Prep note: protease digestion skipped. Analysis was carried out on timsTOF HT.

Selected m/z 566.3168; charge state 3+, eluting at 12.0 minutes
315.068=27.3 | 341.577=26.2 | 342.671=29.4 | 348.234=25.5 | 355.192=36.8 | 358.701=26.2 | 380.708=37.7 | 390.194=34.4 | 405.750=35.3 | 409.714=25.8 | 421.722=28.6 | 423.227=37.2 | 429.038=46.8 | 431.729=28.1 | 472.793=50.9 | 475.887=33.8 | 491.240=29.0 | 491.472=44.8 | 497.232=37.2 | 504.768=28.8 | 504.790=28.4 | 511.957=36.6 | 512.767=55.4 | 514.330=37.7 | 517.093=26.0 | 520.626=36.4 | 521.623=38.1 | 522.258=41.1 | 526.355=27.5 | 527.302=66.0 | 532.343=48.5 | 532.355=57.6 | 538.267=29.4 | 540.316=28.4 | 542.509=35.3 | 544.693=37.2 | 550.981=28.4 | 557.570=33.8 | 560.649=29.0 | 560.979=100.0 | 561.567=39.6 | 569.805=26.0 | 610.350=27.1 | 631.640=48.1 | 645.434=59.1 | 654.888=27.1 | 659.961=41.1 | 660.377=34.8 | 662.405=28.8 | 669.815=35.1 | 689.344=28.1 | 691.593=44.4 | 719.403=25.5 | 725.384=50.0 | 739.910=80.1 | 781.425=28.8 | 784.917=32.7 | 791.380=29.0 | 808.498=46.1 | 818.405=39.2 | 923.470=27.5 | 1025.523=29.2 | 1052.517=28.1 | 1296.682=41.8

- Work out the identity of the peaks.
  532.343 (y5), 645.434 (y6), 808.498 (y7), 504.790 (y9²⁺), 540.316 (y10²⁺), 719.403 (y13²⁺), 784.917 (y14²⁺), 818.405 (b7), 409.714 (b7²⁺), 1052.517 (b9), 739.910 (b13²⁺), 514.330 (y5-H2O), 560.649 (prec-NH3³⁺)

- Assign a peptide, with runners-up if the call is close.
  KMKETAEAYLGKKVT
How sure: firm, 99%
Other possibilities: nothing close

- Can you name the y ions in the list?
  y5, y6, y7, y9, y10, y13 and y14.

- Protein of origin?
  Endoplasmic reticulum chaperone BiP (Hspa5, P20029), residues 153 to 167.